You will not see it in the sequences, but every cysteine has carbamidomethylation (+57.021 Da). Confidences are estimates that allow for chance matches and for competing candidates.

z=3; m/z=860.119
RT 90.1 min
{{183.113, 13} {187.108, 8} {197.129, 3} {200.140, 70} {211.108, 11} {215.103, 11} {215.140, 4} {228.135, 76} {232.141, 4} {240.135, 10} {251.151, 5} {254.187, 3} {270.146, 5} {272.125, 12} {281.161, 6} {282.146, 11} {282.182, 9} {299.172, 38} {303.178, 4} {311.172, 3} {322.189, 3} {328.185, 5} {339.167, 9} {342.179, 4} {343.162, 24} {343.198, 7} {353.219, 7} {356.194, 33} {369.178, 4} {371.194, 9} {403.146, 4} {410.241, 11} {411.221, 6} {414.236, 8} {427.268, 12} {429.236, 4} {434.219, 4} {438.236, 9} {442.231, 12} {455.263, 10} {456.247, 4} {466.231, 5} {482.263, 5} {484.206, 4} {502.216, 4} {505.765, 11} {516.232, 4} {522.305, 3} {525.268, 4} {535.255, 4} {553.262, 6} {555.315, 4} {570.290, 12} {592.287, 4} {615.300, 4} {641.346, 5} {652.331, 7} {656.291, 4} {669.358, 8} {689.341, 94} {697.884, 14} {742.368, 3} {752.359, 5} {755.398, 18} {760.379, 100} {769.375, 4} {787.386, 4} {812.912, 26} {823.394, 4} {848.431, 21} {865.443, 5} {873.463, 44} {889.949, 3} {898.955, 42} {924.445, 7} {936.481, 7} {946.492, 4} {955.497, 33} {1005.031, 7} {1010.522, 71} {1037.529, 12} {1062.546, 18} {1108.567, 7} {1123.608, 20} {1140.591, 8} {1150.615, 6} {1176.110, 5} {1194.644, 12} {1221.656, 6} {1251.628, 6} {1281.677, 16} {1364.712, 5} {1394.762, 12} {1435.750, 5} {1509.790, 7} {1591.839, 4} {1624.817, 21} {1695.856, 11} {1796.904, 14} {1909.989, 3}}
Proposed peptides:
- NLAGVDVITAN[Deamidated]DLSAIHIAPGTMAGR | confident
Mods: deamidation on N11
Elemental formula: C110H184N32O37S
Share of listed intensity explained: 82%
Cleavages seen: 22 of 25
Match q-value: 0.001
Peak labels: {"internal VD-CO": 187.108, "internal IT-H2O": 197.129, "a2+": 200.140, "b2-NH3+": 211.108, "internal VD": 215.103, "internal IT": 215.140, "b2+": 228.135, "y2+": 232.141, "internal IH": 251.151, "internal GVD": 272.125, "b3-H2O+": 281.161, "b3-NH3+": 282.146, "internal IAP": 282.182, "b3+": 299.172, "y3+": 303.178, "internal AIH": 322.189, "b4-NH3+": 339.167, "internal AGVD": 343.162, "b4+": 356.194, "internal GVDV": 371.194, "internal TAN[Deamidated]D": 403.146, "a5+": 427.268, "internal DVIT": 429.236, "y4+": 434.219, "b5-NH3+": 438.236, "b5+": 455.263, "y10++": 505.765, "b6-NH3+": 553.262, "b6+": 570.290, "y6+": 592.287, "y13++": 641.346, "b7-NH3+": 652.331, "b7+": 669.358, "y7+": 689.341, "y14++": 697.884, "y8-H2O+": 742.368, "y15++": 755.398, "y8+": 760.379, "y16++": 812.912, "y17++": 848.431, "y9+": 873.463, "y18-H2O++": 889.949, "y18++": 898.955, "y19-H2O++": 946.492, "y19++": 955.497, "y20++": 1005.031, "y10+": 1010.522, "y21++": 1062.546, "y11+": 1123.608, "y23++": 1140.591, "y24++": 1176.110, "y12+": 1194.644, "y13+": 1281.677, "y14+": 1394.762, "y15+": 1509.790, "y16+": 1624.817, "y17+": 1695.856, "y18+": 1796.904, "y19+": 1909.989}

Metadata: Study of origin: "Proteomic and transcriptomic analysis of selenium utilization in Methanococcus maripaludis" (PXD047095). This sample is of Methanococcus maripaludis origin. The digesting enzyme was trypsin. Setup: Q Exactive, HCD.